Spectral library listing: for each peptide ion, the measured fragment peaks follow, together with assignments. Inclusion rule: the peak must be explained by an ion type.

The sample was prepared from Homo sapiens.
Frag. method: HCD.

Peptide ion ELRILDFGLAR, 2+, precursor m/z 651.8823
1128.652,8 b10
1100.649,3 a10
1057.607,7 b9
1043.595,3 y9-NH3
1029.611,4 a9
944.521,16 b8
904.526,19 y8
791.448,17 y7
740.432,77 b6
723.411,3 b6-NH3
722.421,3 b6-H2O
678.358,17 y6
643.376,62 precursor-NH3²⁺
642.878,51 precursor-H2O²⁺
587.361,69 y10²⁺
563.333,100 y5
546.303,4 y5-NH3
522.307,4 y9-NH3²⁺
512.324,2 b4
416.264,3 y4
399.235,13 b3
382.210,4 b3-NH3
246.157,2 y2
243.134,2 b2
229.131,9 y2-NH3
225.125,3 b2-H2O
215.140,9 a2
175.120,32 y1
158.093,7 y1-NH3
120.082,3 Imm-F
112.088,2 Imm-R-NH3
How sure: confident, 99%

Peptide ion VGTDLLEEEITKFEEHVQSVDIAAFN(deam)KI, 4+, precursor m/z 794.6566
1206.636,22 y11
1200.587,47 b11
1191.586,51 b21-NH3²⁺
1078.568,19 y10
1026.189,48 y27³⁺
973.497,72 y25³⁺
924.456,20 y16²⁺
897.448,90 y23³⁺
892.477,23 y8
710.360,16 b7-H2O
664.365,48 y6
593.332,27 y5
522.293,55 y4
391.197,51 int. FN(deam)K
375.224,65 y3
373.175,14 b4
274.105,21 int. GTD
260.198,48 y2
258.145,19 b3
256.094,15 int. GTD-H2O
244.130,100 int. N(deam)K
243.134,20 int. LE
229.118,14 int. DL
228.134,11 int. VQ
201.123,19 int. DL-CO
185.129,11 int. IA
157.098,49 b2
129.103,85 a2
120.082,78 Imm-F
How sure: confident, 99%